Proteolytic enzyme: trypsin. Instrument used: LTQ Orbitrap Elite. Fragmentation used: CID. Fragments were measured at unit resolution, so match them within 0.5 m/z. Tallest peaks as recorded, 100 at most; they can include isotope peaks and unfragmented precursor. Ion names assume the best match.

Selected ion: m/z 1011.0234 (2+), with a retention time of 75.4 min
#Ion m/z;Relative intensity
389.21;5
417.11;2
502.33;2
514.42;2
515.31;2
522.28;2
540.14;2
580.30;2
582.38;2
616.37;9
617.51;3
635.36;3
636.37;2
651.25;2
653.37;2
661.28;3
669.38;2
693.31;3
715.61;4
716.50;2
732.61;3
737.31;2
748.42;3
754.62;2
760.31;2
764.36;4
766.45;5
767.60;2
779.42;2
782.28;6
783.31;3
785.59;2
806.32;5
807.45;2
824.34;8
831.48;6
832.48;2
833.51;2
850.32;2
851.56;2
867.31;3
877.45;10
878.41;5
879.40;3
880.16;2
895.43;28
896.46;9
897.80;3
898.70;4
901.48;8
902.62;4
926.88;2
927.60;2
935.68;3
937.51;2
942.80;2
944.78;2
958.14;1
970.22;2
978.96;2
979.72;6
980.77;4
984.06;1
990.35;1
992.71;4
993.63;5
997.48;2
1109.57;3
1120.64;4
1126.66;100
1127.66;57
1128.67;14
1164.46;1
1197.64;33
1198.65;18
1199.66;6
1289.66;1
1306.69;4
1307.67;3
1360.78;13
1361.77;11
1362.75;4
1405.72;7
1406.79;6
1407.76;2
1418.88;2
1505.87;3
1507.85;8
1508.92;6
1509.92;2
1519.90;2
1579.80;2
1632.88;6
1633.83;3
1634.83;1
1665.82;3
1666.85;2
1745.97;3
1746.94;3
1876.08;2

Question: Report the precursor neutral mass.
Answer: The value is 2020.032 Da, the product of (m/z − 1.00728) and 2.

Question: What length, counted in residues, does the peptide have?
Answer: Length: 17 residues.

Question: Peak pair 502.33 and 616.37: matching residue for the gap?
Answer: The residue matching the gap of 114.04 is asparagine (N), residue mass 114.04.

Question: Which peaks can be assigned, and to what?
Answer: 389.21 (y3 +IEK), 502.33 (y4 +I), 616.37 (y5 +N), 901.48 (y7 +WV), 515.31 (y8^2 +Q), 1126.66 (y9 +P), 1197.64 (y10 +A), 1360.78 (y11 +Y), 1507.85 (y12 +M(ox)), 1665.82 (y14 +SA), 661.28 (b6), 824.34 (b7 +Y), 895.43 (b8 +A), 1120.64 (b10 +PQ), 1306.69 (b11 +W), 1405.72 (b12 +V), 1632.88 (b14 +NI), 1745.97 (b15 +I), 1109.57 (y9-17), 806.32 (b7-18), 877.45 (b8-18), 617.51 (y5 13C), 807.45 (b7-18 13C), 878.41 (b8-18 13C), 896.46 (b8 13C), 902.62 (y7 13C), 1127.66 (y9 13C), 1198.65 (y10 13C), 1307.67 (b11 13C), 1361.77 (y11 13C), 1406.79 (b12 13C), 1508.92 (y12 13C), 1633.83 (b14 13C), 1666.85 (y14 13C), 1746.94 (b15 13C)

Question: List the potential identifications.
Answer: {"LIESAM(ox)YAPQWVNIIEK": "99%"}

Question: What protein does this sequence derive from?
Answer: DUF4132 domain-containing protein (KRQ00_003468, A0A9P3WVS3), residues 1081 to 1097 (shared; other genes: 6).

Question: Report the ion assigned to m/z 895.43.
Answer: m/z 895.43, ion b8, the first 8 residues (LIESAMYA), charge 1+.

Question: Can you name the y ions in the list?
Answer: y3, y4, y5, y7, y8, y9, y10, y11, y12 and y14.

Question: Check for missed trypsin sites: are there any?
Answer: It has none.